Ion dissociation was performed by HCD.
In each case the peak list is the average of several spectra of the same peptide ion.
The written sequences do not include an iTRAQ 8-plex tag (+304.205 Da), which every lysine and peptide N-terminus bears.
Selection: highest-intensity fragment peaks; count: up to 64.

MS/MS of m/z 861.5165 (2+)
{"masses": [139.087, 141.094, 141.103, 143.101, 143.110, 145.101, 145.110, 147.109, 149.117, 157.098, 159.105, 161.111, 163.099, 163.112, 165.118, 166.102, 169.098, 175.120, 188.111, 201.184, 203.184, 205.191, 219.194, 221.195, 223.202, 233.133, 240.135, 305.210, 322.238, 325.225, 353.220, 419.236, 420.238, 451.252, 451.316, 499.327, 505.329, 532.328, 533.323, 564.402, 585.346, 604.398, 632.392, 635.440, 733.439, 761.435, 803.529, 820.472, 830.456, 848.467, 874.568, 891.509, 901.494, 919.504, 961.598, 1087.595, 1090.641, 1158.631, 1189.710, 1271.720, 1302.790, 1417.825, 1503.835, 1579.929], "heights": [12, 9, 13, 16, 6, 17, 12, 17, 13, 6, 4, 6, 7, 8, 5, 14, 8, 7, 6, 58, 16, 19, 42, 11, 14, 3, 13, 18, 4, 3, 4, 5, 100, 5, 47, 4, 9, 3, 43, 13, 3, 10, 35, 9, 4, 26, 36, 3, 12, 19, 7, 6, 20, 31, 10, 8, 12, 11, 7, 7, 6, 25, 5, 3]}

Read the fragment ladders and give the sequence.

Precursor m/z 861.5165, charge 2+, neutral mass 1721.018 Da.

The y series is read from the C-terminus and starts from water plus a proton (19.018):
y1 451.316: +432.298 = K(+304.21)
y2 564.402: +113.086 = L/I
y3 635.440: +71.038 = A
y5 803.529: +168.089 = a gap that fits A + P (order open)
y6 874.568: +71.039 = A
y7 961.598: +87.030 = S
y8 1090.641: +129.043 = E
y9 1189.710: +99.069 = V
y10 1302.790: +113.080 = L/I
Interval from the last y ion to the full peptide (MH+): 419.24 = D with the terminal +304.21

b-ion ladder, read starting at the N-terminus, from a single proton (1.007):
b1 420.238: +419.231 = D with the terminal +304.21
b2 533.323: +113.085 = L/I
b3 632.392: +99.069 = V
b4 761.435: +129.043 = E
b5 848.467: +87.032 = S
b6 919.504: +71.037 = A
b8 1087.595: +168.091 = a gap that fits A + P (order open)
b9 1158.631: +71.036 = A
b10 1271.720: +113.089 = L/I
Final b -> MH+ less water: 432.30 = K(+304.21)

So far the sequence reads DLVESA{168.091}ALK, with masses in place of the unread parts. L is written for L/I.

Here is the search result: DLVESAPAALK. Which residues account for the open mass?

PA weighs 168.090, for the gap of 168.091.
Whole peptide: calculated 1721.018 Da, measured 1721.018.

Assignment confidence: 0.99
Fragment assignments: 141.103 (AP-CO internal); 169.098 (AP internal); 240.135 (APA internal); 305.210 (intact tag); 353.220 (PAAL internal); 420.238 (b1+); 451.316 (y1+); 505.329 (a2+); 533.323 (b2+); 564.402 (y2+); 604.398 (a3+); 632.392 (b3+); 635.440 (y3+); 733.439 (a4+); 761.435 (b4+); 803.529 (y5+); 820.472 (a5+); 830.456 (b5-H2O+); 848.467 (b5+); 874.568 (y6+); 891.509 (a6+); 901.494 (b6-H2O+); 919.504 (b6+); 961.598 (y7+); 1087.595 (b8+); 1090.641 (y8+); 1158.631 (b9+); 1189.710 (y9+); 1271.720 (b10+); 1302.790 (y10+)